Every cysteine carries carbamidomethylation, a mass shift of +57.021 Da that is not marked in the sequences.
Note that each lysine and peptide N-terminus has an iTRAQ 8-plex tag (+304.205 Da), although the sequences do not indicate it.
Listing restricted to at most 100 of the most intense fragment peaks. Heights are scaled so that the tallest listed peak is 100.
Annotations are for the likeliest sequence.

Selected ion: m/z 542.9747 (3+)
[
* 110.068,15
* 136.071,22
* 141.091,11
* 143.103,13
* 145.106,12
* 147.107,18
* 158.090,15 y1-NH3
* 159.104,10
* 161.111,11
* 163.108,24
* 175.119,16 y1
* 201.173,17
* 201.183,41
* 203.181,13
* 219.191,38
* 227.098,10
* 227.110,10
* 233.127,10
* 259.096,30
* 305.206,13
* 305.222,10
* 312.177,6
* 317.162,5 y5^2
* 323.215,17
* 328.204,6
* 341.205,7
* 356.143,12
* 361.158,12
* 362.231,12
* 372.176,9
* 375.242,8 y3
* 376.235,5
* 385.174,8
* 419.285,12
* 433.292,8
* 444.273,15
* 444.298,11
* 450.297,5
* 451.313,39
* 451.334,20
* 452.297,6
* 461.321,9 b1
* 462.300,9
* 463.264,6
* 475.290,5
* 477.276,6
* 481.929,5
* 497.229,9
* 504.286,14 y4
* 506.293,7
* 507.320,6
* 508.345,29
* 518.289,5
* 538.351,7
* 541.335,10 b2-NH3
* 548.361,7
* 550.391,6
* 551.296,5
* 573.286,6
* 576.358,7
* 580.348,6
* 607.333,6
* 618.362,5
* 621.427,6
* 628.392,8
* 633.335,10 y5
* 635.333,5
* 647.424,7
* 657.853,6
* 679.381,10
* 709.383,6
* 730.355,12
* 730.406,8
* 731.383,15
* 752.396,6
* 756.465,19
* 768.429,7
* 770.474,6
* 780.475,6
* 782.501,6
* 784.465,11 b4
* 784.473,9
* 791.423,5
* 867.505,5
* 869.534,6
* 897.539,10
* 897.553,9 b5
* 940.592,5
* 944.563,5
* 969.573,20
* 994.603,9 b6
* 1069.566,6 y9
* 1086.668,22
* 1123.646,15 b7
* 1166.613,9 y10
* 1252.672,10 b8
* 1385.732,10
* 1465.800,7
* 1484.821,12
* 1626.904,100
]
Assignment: RPPELPEELSR [probable, 90%]
Chemical formula: C64[13C]7H119N20[15N]O22
Calculated mass: 1625.9044 Da
Mass error: -1.3 ppm
Bond coverage: 8 of 10
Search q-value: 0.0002
Protein match: TraB domain-containing protein (Ahy_A03g015524, A0A445E0M5)

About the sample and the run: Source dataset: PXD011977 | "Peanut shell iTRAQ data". Sample species: Arachis hypogaea. Sample conditions: run type: fraction series; material: shell; extract: high-pH reversed-phase peptide fraction; itraq channels: mixed treatment conditions. Proteins were proteolysed with trypsin. Spectrometer: TripleTOF 5600.